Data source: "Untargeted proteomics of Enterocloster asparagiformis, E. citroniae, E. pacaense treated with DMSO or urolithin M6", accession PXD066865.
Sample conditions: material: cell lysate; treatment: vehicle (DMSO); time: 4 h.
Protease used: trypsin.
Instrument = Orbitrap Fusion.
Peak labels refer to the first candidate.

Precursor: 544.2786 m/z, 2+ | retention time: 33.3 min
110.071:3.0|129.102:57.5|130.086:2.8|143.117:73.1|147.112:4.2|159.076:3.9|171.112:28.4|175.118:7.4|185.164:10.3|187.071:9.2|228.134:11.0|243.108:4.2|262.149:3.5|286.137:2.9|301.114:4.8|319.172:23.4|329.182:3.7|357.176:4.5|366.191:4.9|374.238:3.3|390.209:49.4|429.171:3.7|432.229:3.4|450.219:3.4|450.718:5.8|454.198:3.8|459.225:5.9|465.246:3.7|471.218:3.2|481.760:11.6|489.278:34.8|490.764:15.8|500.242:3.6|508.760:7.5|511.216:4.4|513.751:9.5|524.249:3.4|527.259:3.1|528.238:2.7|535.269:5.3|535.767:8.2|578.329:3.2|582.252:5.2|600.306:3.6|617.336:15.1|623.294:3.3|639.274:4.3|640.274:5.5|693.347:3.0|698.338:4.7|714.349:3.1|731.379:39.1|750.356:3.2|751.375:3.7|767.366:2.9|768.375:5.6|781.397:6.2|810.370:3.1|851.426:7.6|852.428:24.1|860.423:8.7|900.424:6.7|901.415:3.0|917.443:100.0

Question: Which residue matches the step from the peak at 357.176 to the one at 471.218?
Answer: The match is asparagine (N): gap 114.042, residue mass 114.043.

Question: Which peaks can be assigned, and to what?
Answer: 175.118 y1+ | 262.149 y2+ | 319.172 y3+ | 390.209 y4+ | 489.278 y5+ | 617.336 y6+ | 731.379 y7+ | 366.191 y7++ | 860.423 y8+ | 917.443 y9+ | 459.225 y9++ | 508.760 y10++ | 171.112 b2+ | 228.134 b3+ | 357.176 b4+ | 471.218 b5+ | 698.338 b7+ | 600.306 y6-NH3+ | 714.349 y7-NH3+ | 900.424 y9-NH3+ | 450.219 y9-H2O++ | 500.242 y10-NH3++ | 454.198 b5-NH3+ | 582.252 b6-NH3+ | 751.375 b8-H2O+ | 143.117 a2+ | 329.182 a4+ | 535.269 prec-H2O++ | 535.767 prec-NH3++ | 159.076 int. GE-CO | 187.071 int. GE | 243.108 int. NQ | 286.137 int. VGE | 301.114 int. GEN | 429.171 int. GENQ

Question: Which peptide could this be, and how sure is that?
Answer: AVGENQVAGSR 99%

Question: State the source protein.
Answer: LCP family protein (WMQ36_20565, A0ABV1DAG0, Enterocloster hominis), residues 159 to 169.

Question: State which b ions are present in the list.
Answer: b2, b3, b4, b5 and b7.